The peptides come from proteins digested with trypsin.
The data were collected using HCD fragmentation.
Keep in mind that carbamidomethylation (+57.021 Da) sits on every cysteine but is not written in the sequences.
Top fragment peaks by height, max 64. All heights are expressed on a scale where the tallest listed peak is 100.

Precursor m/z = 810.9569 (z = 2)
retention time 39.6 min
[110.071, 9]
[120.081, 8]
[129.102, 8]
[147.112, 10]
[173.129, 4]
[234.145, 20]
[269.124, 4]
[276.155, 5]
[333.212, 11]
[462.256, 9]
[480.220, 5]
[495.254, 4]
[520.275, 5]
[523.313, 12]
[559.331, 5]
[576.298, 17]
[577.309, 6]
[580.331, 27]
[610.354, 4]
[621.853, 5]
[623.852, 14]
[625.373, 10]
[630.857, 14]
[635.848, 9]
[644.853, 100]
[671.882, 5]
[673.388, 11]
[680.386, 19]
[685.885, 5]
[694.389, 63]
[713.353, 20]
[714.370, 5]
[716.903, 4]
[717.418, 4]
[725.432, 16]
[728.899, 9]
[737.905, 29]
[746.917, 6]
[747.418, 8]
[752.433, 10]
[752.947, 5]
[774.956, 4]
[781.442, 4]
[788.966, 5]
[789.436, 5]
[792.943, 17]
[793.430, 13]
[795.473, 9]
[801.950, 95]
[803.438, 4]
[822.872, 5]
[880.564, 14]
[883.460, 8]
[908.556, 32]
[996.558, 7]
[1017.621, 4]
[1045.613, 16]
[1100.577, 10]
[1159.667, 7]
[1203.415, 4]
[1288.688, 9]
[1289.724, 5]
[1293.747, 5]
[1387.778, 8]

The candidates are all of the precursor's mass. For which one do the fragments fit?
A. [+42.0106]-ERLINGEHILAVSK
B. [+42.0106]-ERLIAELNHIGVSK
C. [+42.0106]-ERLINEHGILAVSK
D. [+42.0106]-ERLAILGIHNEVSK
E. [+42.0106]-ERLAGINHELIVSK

Pick D, [+42.0106]-ERLAILGIHNEVSK. Matches among the b and y ions: 10 for A, 12 for B, 10 for C, 22 for D and 10 for E.

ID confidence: 99%
Matched peaks: y1+ at 147.112, y2+ at 234.145, y3+ at 333.212, y4+ at 462.256, y5+ at 576.298, y6+ at 713.353, y8+ at 883.460, y9+ at 996.558, y12+ at 1293.747, y13++ at 725.432, b5+ at 625.373, b7+ at 795.473, b8+ at 908.556, b9+ at 1045.613, b9++ at 523.313, b10+ at 1159.667, b10++ at 580.331, b11+ at 1288.688, b11++ at 644.853, b12+ at 1387.778, b12++ at 694.389, b13++ at 737.905, y1-H2O+ at 129.102, b4-NH3+ at 495.254, b11-H2O++ at 635.848, b12-NH3++ at 685.885, b13-H2O++ at 728.899, a8+ at 880.564, a9+ at 1017.621, p-H2O++ at 801.950, int HNEV at 480.220, immonium H at 110.071